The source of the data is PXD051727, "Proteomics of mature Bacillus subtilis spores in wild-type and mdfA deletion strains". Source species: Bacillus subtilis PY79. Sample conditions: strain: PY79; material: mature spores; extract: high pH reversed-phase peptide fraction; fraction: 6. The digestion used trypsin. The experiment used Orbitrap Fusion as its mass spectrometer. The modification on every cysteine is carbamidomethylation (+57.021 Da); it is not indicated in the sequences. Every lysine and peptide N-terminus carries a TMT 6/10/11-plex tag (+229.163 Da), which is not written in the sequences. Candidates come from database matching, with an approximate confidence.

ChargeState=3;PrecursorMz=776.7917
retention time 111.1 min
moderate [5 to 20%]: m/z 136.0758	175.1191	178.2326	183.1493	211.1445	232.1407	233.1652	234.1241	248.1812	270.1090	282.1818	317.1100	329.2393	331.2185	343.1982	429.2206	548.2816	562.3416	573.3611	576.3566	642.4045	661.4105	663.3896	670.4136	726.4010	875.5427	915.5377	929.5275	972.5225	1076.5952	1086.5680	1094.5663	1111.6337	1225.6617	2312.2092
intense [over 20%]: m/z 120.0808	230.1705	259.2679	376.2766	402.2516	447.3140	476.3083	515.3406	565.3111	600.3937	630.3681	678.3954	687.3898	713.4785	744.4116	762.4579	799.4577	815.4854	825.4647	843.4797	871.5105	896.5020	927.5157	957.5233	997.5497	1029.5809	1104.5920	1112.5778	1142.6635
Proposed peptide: VFPPEQAITQLIVSEAK, probability 50% or VFPPEQAITQIIVSEAK, probability 50%
The I/L forms fit the peaks equally well.
Observed mass: 2327.353 Da
Annotated peaks, taking the likeliest candidate: 120.0808 (F immonium) | 230.1705 (whole tag) | 447.3140 (y2) | 927.5157 (b6) | 376.2766 (y1) | 762.4579 (y5) | 799.4577 (b5) | 476.3083 (b2) | 663.3896 (y4) | 875.5427 (y6) | 573.3611 (b3) | 329.2393 (b1) | 576.3566 (y3) | 670.4136 (b4) | 1111.6337 (b8)
Likely co-fragmented peptide: TALDGGVNFIDTAFIYGLGR (3+, m/z 777.09): 175.1191 (y1) | 232.1407 (y2) | 515.3406 (b3) | 565.3111 (y5) | 630.3681 (b4) | 678.3954 (y6) | 687.3898 (b5) | 744.4116 (b6) | 825.4647 (y7) | 843.4797 (b7) | 896.5020 (y8) | 957.5233 (b8) | 997.5497 (y9) | 1104.5920 (b9) | 1112.5778 (y10) | 1225.6617 (y11)